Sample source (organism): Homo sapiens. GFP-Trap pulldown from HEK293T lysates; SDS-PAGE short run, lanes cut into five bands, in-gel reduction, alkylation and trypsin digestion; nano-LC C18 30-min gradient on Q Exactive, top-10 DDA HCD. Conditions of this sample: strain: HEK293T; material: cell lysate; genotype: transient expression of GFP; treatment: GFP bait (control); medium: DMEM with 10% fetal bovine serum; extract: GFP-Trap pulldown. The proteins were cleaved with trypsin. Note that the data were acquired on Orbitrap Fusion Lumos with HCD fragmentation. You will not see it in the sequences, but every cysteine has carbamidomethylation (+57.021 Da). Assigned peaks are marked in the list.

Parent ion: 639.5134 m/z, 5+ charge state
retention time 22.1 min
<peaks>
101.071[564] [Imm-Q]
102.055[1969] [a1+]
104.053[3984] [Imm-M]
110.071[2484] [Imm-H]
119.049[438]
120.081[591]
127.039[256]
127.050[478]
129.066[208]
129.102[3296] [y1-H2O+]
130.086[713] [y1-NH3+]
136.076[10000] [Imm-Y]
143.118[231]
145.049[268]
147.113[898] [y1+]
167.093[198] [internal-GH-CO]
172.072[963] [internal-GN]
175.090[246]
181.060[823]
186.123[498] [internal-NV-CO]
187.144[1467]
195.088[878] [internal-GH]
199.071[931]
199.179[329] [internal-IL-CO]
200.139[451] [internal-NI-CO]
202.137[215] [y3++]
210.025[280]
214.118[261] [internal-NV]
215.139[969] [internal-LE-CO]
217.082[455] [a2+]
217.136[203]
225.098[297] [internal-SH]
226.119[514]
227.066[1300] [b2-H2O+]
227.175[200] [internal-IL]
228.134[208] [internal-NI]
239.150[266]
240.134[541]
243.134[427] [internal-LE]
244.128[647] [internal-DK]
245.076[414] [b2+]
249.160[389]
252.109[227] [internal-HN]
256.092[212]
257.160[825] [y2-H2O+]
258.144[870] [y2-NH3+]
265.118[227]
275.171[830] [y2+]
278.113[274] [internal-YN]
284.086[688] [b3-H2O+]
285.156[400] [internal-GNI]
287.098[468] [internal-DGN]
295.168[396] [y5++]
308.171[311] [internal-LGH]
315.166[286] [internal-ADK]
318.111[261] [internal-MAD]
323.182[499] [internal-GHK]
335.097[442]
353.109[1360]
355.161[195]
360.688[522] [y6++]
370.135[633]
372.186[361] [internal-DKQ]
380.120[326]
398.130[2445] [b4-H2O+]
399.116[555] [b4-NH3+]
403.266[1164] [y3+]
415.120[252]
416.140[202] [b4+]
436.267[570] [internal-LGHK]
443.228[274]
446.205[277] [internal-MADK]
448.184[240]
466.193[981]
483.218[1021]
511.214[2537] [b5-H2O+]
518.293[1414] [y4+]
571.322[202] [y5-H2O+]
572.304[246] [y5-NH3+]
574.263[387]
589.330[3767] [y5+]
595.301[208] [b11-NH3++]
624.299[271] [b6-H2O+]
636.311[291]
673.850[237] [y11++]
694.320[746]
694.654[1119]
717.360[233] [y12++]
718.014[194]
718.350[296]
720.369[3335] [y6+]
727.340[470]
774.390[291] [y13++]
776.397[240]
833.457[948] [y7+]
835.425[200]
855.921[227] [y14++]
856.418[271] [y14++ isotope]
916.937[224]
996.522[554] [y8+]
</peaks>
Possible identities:
#1 EDGNILGHKLEYNYNSHNVYIMADKQK, very high, 99%
Molecular formula: C140H213N39O45S; Calculated mass: 3192.5298 Da; Precursor mass error: +0.2 ppm; Explained intensity: 76%; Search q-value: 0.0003; Protein: Green fluorescent protein (GFP, P42212); Observed mass: 3192.531 Da